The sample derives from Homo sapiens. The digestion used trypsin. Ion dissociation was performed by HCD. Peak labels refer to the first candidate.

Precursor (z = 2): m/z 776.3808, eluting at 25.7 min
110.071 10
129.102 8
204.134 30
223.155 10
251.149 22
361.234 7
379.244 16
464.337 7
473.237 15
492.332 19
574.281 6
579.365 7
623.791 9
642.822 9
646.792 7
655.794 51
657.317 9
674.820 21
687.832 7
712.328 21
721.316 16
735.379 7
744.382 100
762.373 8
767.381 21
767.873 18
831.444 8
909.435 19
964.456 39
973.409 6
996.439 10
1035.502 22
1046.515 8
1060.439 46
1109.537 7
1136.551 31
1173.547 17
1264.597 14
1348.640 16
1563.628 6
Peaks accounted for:
immonium H	110.071
y1-H2O	129.102
y2	204.134
LH-CO internal	223.155
LH internal	251.149
b3-H2O	361.234
b3	379.244
a4	464.337
y5	473.237
b4	492.332
y6	574.281
b5	579.365
y12-CH4SO^2	623.791
y12-H2O^2	646.792
y12^2	655.794
y7-CH4SO	657.317
b12^2	674.820
y13^2	712.328
y7	721.316
precursor-CH4SO^2	744.382
precursor-H2O^2	767.381
precursor-NH3^2	767.873
b7	831.444
y9	973.409
y10-CH4SO	996.439
y10	1060.439
b10	1136.551
b12	1348.640
First choice: KLHISHDM(+15.99)TGPDGK - very high
Formula: C65H106N20O22S; Calculated monoisotopic mass: 1550.7511 Da; Backbone bonds with an ion: 10 of 13; Protein match: Homeobox protein Hox-B5 (HOXB5, P09067); Residues: 182-195; Residues whose order the peaks leave open: H6-D7, P11-D12, G13-K14